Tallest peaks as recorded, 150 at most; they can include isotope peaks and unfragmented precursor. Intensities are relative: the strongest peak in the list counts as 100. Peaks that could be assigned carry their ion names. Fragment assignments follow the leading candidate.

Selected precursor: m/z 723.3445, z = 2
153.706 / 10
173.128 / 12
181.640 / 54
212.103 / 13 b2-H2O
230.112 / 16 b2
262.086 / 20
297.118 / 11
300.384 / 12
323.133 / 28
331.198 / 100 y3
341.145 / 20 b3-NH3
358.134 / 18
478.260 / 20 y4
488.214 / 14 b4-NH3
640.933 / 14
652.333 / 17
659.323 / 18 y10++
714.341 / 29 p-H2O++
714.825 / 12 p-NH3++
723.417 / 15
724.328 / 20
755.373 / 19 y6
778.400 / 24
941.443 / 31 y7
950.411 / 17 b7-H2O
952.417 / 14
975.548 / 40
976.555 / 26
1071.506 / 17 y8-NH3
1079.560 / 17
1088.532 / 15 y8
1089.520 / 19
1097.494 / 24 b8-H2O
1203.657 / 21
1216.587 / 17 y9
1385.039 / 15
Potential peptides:
* QTQFWNYFPSK (prob. 0.99)
Modified residues: none; Chemical formula: C70H92N16O18; Calculated monoisotopic mass: 1444.6776 Da; Mass error: -2.1 ppm; Intensity explained: 48%; Bonds covered: 7 of 10; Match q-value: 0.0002; Source protein: Ribonuclease T2-like (RNY1, Q02933); Organism: Saccharomyces cerevisiae; Observed mass: 1444.674 Da

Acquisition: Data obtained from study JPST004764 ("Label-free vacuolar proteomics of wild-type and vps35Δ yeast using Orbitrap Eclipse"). Organism(s): Saccharomyces cerevisiae. The study asks which proteins, especially retromer cargoes, accumulate in the vacuole when the retromer subunit Vps35 is missing. Vacuoles were isolated from wild-type and vps35 deletion budding yeast grown to stationary phase and compared by label-free proteomics. Conditions of this sample: strain: BY4741; material: isolated vacuoles; genotype: wild type; time: stationary phase. Digested with trypsin. Fragmentation by HCD; spectra measured on Orbitrap Eclipse.